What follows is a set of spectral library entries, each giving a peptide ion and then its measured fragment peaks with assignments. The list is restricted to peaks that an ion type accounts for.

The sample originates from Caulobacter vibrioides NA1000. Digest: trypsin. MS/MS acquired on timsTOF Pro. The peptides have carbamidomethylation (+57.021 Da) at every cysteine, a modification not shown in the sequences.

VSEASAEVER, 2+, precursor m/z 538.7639
316.150 5 b(3)
372.681 3 y(7)-NH3^2+
381.191 4 y(7)^2+
387.188 3 b(4)
514.267 3 y(4)-H2O
532.273 26 y(4)
603.310 56 y(5)
690.342 81 y(6)
743.376 5 y(7)-H2O
761.378 100 y(7)
872.412 8 y(8)-H2O
890.423 62 y(8)
977.451 83 y(9)
Estimated probability: 0.99

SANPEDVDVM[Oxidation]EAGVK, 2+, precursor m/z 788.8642
273.121 3 b(3)
303.201 4 y(3)
341.144 1 int(NPE)
342.133 6 int(PED)
441.196 2 int(PEDV)
482.191 2 b(5)-NH3
499.211 2 b(5)
503.284 4 y(5)
556.223 1 int(PEDVD)
596.234 1 b(6)-H2O
597.216 1 b(6)-NH3
614.241 4 b(6)
643.799 6 y(12)-H2O^2+
650.323 6 y(6)
655.296 2 int(PEDVDV)
685.387 2 y(7)-CH4SO
695.296 3 b(7)-H2O
696.280 2 b(7)-NH3
709.828 5 y(13)^2+
710.330 5 y(13)^2+ iso1
710.831 8 y(13)^2+ iso2
713.312 6 b(7)
745.344 1 y(14)^2+
749.391 11 y(7)
779.856 7 precursor-H2O^2+
800.416 1 y(8)-CH4SO
828.337 2 b(8)
864.406 11 y(8)
899.482 2 y(9)-CH4SO
900.489 2 y(9)-CH4SO iso1
963.480 4 y(9)
1014.513 2 y(10)-CH4SO
1060.482 1 y(10)-H2O
1078.511 15 y(10)
1190.545 2 y(11)-NH3
1207.569 6 y(11)
1304.607 100 y(12)
1400.633 7 y(13)-H2O
1576.724 9 precursor
Estimated probability: 0.99

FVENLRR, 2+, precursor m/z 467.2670
219.147 5 a(2)
247.141 1 b(2)
279.677 1 y(4)^2+
314.192 2 y(2)-NH3
348.194 2 a(3)
393.735 1 y(6)^2+
427.278 2 y(3)-NH3
458.754 4 precursor-NH3^2+
490.228 1 b(4)
513.277 1 int(ENLR)
541.321 17 y(4)-NH3
558.351 7 y(4)
603.312 1 b(5)
670.362 22 y(5)-NH3
687.388 14 y(5)
742.390 1 b(6)-NH3
759.419 2 b(6)
769.434 9 y(6)-NH3
786.453 2 y(6)
933.529 100 precursor
Estimated probability: 0.99

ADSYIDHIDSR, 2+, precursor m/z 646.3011
251.102 2 int(SY)
256.089 2 b(3)-H2O
262.149 22 y(2)
274.105 1 b(3)
364.187 1 int(SYI)
366.128 2 int(DSY)
366.180 1 int(IDH)
377.177 5 y(3)
409.171 5 a(4)
419.156 5 b(4)-H2O
428.222 6 y(7)^2+
437.166 7 b(4)
479.212 1 int(DSYI)
490.263 8 y(4)
500.750 1 y(8)-H2O^2+
509.752 6 y(8)^2+
522.251 3 a(5)
544.258 2 y(9)-H2O^2+
550.246 1 b(5)
601.778 1 y(10)-H2O^2+
610.780 3 y(10)^2+
627.322 20 y(5)
637.293 5 precursor-H2O^2+
637.796 5 precursor-NH3^2+
724.327 2 y(6)-H2O
742.347 33 y(6)
802.338 7 b(7)
855.429 18 y(7)
915.423 1 b(8)
1018.489 5 y(8)
1030.449 13 b(9)
1105.526 35 y(9)
1291.593 100 precursor
Estimated probability: 0.99